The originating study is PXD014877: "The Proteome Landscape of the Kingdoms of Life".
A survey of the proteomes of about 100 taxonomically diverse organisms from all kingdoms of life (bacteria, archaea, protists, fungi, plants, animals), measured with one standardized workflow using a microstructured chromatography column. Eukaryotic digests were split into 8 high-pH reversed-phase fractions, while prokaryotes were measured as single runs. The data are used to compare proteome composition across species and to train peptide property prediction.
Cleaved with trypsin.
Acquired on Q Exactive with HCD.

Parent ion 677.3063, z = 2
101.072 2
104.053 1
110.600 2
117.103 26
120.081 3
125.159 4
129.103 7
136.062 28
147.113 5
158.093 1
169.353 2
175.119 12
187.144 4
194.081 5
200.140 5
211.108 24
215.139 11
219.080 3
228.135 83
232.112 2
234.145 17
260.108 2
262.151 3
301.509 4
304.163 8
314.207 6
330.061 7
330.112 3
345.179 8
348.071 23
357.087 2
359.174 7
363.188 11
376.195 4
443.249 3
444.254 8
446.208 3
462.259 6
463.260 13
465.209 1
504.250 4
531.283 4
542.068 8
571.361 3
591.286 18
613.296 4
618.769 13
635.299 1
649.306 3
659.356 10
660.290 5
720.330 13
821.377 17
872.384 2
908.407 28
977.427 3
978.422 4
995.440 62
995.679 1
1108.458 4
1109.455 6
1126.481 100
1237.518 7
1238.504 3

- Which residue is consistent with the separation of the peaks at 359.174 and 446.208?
  The two peaks differ by 87.034; this matches serine (S), residue mass 87.032.

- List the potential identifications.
  VQMSSTESQNSR
Match probability: 0.99

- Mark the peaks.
  imm(Q) 101.072, imm(M) 104.053, y_1-NH3+ 158.093, y_1+ 175.119, a_2+ 200.140, b_2-NH3+ 211.108, int MS 219.080, b_2+ 228.135, int QM-CO 232.112, int QM 260.108, y_2+ 262.151, b_3+ 359.174, y_3+ 376.195, b_4+ 446.208, y_4+ 504.250, y_5+ 591.286, y_11-H2O++ 618.769, y_6+ 720.330, y_7+ 821.377, y_8+ 908.407, y_9-H2O+ 977.427, b_9+ 978.422, y_9+ 995.440, y_10-NH3+ 1109.455, y_10+ 1126.481, y_11-NH3+ 1237.518

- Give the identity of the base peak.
  The ion y_10+ accounts for m/z 1126.481: the last 10 residues (MSSTESQNSR), charge 1+.